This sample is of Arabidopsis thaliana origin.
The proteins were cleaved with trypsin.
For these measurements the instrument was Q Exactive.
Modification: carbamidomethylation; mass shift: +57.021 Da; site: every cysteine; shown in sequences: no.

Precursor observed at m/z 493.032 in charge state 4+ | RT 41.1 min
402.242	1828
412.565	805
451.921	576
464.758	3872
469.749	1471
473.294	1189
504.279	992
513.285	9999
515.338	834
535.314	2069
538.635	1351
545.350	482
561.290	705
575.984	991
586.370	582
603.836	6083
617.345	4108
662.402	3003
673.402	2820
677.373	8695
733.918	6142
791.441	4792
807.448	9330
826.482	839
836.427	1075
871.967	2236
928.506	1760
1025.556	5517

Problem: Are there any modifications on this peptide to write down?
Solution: None to report.

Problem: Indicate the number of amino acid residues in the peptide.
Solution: Length: 16 residues.

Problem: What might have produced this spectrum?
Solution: ILEFLFHSRPDLVNIR (99%)

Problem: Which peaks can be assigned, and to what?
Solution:
- 402.242: y3
- 826.482: y7
- 535.314: y9(2+)
- 603.836: y10(2+)
- 677.373: y11(2+)
- 451.921: y11(3+)
- 733.918: y12(2+)
- 807.448: y13(2+)
- 538.635: y13(3+)
- 871.967: y14(2+)
- 928.506: y15(2+)
- 464.758: y15(4+)